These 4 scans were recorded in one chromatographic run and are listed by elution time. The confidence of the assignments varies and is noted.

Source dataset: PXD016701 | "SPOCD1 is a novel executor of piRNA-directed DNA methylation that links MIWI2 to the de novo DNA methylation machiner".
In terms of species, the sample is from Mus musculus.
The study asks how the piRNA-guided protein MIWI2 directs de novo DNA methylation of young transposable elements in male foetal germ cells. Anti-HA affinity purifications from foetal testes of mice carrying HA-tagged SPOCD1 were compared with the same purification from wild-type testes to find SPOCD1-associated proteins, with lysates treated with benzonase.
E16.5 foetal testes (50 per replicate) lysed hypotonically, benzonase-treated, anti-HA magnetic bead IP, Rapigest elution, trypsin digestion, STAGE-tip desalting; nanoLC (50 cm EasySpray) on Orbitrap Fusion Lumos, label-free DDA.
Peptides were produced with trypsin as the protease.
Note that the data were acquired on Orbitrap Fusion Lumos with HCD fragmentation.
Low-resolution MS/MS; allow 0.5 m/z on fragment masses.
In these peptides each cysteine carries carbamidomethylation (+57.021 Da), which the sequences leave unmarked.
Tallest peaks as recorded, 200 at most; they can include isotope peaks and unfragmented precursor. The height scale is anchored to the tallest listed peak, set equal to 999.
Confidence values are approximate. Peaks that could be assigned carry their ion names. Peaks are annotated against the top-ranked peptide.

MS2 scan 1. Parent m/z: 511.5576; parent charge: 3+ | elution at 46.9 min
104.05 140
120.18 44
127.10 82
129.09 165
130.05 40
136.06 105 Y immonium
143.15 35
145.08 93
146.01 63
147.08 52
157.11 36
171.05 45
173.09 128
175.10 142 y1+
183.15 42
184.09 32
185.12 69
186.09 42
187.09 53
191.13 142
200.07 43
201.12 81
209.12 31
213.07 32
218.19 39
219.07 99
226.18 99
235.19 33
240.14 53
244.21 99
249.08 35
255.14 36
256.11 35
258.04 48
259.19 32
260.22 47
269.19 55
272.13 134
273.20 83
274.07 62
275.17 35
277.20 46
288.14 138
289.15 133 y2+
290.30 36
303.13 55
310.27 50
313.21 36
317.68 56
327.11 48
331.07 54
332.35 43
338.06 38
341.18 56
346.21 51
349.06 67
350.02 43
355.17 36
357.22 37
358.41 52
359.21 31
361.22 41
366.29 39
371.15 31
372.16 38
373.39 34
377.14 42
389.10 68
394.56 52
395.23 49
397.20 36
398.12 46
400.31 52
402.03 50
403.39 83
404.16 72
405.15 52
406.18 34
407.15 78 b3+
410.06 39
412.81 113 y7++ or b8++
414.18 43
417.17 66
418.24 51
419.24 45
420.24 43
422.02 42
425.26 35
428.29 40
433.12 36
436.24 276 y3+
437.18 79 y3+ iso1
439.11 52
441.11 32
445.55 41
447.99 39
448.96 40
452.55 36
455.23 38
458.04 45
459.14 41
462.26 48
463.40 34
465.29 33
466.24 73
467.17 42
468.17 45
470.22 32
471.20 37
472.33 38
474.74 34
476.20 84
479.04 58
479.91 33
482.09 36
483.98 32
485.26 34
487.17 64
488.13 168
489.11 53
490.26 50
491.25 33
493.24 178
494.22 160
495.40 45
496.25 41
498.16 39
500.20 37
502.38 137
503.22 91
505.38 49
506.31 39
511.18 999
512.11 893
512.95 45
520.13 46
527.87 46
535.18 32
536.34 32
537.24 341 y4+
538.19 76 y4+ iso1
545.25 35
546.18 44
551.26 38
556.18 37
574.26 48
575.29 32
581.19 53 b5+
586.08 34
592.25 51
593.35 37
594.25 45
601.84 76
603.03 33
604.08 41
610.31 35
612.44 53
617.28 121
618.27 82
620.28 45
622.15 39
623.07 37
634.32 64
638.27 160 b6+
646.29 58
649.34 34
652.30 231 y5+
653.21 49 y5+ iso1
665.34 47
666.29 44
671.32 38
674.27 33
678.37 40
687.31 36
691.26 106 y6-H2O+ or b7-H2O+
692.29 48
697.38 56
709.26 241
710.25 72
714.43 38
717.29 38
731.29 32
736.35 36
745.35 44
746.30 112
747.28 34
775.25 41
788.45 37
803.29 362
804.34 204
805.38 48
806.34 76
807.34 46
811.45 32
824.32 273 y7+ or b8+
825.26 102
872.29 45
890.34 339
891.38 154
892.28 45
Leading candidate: DKYSSGAN(deam)GDTFNR
ID confidence: 90%
Other candidates: none found
Modified residues: deamidation on N8 | Calculated monoisotopic mass: 1531.6539 Da | Protein: ATP-dependent RNA helicase DDX4 (Ddx4, Q61496) | Order not shown by the fragments: D1-Y3, A7-G9

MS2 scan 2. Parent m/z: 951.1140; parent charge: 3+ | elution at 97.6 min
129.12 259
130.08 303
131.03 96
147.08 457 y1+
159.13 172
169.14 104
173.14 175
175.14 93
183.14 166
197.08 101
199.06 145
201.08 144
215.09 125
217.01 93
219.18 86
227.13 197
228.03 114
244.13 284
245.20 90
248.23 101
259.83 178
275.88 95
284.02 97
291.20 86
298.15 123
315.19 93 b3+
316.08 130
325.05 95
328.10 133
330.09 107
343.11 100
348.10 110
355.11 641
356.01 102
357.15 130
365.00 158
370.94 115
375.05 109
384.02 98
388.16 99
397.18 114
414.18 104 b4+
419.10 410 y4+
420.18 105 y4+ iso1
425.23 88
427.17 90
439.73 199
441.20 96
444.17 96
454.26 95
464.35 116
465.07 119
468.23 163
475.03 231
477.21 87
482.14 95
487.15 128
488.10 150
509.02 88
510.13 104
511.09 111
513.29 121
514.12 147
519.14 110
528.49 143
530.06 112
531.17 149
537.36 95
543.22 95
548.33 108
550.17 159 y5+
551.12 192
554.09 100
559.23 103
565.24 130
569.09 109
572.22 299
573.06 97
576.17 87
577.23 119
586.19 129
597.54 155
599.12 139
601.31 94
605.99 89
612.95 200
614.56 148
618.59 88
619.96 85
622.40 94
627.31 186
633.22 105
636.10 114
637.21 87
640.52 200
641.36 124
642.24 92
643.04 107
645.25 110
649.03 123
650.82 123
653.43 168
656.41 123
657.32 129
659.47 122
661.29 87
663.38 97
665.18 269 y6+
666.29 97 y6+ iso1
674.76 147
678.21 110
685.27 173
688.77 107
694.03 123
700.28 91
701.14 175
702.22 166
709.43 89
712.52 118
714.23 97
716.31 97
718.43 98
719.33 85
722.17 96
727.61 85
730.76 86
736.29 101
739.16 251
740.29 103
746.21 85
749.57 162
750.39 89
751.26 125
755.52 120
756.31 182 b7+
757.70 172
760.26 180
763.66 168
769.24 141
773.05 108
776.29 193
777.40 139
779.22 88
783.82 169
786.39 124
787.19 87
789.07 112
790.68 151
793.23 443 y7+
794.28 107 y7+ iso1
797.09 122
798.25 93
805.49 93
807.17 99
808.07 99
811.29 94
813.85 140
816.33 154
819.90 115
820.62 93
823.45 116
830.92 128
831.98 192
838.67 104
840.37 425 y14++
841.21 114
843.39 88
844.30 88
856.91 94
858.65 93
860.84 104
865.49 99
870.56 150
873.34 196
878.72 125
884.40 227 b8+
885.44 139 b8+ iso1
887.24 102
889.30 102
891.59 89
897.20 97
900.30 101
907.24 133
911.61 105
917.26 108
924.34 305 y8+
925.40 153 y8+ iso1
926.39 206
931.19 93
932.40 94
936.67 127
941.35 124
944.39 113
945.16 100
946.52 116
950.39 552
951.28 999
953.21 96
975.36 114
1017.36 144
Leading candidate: VKSVNLDQWTPEQIQCMQDMGNTK picked at isotope +1
ID confidence: 99%
Other candidates: none found
Modified residues: only the fixed ones | Calculated monoisotopic mass: 2849.3146 Da | Protein: Stromal membrane-associated protein 1 (Smap1, Q91VZ6) | Order not shown by the fragments: V1-S3, N5-D7, W9-T10, P11-C16, G21-T23

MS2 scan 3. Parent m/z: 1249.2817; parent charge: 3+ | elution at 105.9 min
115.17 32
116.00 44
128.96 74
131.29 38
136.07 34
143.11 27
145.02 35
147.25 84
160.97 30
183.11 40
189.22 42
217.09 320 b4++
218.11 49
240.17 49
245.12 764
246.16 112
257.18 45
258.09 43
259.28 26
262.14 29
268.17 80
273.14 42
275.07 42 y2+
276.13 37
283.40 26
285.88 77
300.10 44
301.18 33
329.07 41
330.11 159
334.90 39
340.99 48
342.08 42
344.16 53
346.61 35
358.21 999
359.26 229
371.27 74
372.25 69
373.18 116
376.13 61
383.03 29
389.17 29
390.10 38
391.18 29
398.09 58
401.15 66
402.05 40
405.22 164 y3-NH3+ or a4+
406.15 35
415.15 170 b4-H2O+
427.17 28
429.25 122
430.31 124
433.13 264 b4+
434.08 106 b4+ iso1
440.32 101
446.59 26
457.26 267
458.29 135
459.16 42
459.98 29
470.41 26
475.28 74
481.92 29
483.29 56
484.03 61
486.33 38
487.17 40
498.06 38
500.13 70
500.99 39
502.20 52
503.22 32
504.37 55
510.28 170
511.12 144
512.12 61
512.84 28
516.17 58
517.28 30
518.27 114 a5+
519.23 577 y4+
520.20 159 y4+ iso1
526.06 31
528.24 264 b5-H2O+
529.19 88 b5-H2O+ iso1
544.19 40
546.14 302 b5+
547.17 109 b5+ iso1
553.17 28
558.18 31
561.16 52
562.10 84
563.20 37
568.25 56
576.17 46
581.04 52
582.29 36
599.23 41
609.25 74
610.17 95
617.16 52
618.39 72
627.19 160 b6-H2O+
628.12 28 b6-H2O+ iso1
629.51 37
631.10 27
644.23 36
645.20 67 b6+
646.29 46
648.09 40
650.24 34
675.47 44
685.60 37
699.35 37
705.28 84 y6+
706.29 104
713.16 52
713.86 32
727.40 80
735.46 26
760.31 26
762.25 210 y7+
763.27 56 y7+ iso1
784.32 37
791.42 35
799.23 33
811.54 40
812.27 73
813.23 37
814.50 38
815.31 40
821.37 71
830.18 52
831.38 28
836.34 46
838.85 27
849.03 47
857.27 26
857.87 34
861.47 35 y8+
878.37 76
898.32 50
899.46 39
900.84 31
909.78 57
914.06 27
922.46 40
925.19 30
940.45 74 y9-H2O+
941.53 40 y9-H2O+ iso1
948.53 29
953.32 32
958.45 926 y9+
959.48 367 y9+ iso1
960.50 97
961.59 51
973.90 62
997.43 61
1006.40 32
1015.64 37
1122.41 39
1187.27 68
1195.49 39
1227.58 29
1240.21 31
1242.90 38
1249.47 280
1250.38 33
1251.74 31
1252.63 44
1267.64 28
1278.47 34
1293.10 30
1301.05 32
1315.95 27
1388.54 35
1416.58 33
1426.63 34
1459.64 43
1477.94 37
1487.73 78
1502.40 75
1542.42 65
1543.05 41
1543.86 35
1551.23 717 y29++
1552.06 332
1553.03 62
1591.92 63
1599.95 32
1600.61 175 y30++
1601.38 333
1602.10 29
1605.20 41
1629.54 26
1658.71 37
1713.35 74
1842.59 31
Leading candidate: STPFIVPSSPTEQGGRKDEPMDMSVIPVGGEPFQK picked at isotope +1
ID confidence: 90%
Other candidates: none found
Modified residues: none | Calculated monoisotopic mass: 3743.8175 Da | Order not shown by the fragments: S1-F4, P7-I26, G30-E31, P32-F33, Q34-K35

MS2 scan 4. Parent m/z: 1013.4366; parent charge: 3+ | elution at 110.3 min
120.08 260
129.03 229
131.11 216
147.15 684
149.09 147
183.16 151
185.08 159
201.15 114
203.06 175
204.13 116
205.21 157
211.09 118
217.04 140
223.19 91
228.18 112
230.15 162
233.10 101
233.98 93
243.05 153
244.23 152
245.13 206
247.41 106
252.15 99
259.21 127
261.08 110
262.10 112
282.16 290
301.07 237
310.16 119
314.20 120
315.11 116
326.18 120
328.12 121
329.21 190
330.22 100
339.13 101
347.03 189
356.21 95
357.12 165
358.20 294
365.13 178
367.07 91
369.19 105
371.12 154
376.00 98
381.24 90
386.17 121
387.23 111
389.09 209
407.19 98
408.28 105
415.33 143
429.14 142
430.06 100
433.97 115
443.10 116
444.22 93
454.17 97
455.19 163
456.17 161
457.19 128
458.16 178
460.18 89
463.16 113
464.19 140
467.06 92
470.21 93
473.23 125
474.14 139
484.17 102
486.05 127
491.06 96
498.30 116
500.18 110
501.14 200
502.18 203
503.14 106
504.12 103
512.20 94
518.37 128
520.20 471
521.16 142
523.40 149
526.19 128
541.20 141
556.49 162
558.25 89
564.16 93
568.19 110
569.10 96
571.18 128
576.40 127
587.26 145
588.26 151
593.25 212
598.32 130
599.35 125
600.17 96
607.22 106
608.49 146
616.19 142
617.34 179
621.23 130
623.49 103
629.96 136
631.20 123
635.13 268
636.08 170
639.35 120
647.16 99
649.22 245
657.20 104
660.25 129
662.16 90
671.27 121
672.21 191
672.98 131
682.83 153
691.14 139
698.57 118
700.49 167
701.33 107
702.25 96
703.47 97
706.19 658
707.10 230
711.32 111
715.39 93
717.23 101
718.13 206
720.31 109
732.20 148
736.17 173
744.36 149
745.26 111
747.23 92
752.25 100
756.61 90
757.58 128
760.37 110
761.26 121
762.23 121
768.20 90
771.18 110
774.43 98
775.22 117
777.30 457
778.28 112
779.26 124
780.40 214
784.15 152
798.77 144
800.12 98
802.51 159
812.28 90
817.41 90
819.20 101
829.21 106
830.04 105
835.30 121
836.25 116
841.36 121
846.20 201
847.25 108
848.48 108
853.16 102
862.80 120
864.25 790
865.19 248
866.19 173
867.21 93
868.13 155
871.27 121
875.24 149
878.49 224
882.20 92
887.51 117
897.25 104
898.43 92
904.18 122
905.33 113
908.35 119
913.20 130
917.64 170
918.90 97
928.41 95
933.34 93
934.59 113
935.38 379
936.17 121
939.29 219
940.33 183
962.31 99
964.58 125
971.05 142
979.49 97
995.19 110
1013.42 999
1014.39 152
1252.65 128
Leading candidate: unknown